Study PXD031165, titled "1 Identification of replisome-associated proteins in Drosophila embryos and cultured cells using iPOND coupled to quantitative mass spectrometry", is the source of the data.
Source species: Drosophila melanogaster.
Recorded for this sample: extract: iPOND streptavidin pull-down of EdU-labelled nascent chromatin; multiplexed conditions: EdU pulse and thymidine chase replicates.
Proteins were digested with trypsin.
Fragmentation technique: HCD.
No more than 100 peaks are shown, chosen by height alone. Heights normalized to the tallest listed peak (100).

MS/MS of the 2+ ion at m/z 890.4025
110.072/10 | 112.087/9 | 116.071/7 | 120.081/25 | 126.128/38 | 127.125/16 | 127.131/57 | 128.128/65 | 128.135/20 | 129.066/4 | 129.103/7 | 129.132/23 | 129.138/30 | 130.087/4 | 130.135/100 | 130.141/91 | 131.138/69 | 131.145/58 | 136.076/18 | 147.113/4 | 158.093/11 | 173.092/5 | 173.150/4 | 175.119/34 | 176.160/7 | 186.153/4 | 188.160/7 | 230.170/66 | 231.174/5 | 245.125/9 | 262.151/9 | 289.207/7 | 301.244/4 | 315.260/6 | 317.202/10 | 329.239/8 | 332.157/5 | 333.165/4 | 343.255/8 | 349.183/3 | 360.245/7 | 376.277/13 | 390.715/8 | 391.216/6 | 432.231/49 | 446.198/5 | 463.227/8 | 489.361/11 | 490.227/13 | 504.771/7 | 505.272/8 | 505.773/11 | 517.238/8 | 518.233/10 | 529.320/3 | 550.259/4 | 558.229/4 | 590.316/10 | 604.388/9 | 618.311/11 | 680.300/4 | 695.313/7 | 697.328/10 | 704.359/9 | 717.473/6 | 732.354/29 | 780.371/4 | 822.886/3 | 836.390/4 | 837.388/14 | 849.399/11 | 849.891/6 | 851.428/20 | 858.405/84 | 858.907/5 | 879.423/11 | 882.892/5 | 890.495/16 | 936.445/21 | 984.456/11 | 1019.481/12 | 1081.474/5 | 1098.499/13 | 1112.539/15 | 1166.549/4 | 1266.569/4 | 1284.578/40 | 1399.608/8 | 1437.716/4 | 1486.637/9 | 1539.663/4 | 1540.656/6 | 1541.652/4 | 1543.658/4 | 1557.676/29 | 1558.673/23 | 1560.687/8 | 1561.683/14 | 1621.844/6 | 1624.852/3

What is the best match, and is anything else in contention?
(tmt)-SDWNFGM(ox)FSNSSR
Posterior probability: 99%

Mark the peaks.
imm(R-17) (112.087), imm(F) (120.081), reporter (126.128), reporter (127.125), reporter (127.131), reporter (128.128), reporter (128.135), reporter (129.132), reporter (129.138), reporter (130.135), reporter (130.141), reporter (131.138), reporter (131.145), y1-17 (158.093), y1 (175.119), intact tag (230.170), intact tag iso1 (231.174), y2-17 (245.125), y2 (262.151), a1 (289.207), b1 (317.202), y3-17 (332.157), y3 (349.183), b2 (432.231), y4-17 (446.198), y4 (463.227), y5 (550.259), a3 (590.316), b3 (618.311), y6-17 (680.300), y6 (697.328), a4 (704.359), b4 (732.354), y7-64 (780.371), y8-64 (837.388), a5 (851.428), precursor-64^2 (858.405), precursor-64^2 iso1 (858.907), b5 (879.423), b6 (936.445), y9-64 (984.456), b7-64 (1019.481), y10-64 (1098.499), b8-64 (1166.549), y11-64 (1284.578), y12-64 (1399.608)

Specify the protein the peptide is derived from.
AFG3 like matrix AAA peptidase subunit 2, isoform A (Afg3l2, Q8T4G5), residues 124 to 136.

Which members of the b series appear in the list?
b1, b2, b3, b4, b5 and b6.

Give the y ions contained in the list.
y1, y2, y3, y4, y5 and y6.

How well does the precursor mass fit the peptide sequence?
The theoretical m/z is 890.4015, which gives an error of +1.1 ppm.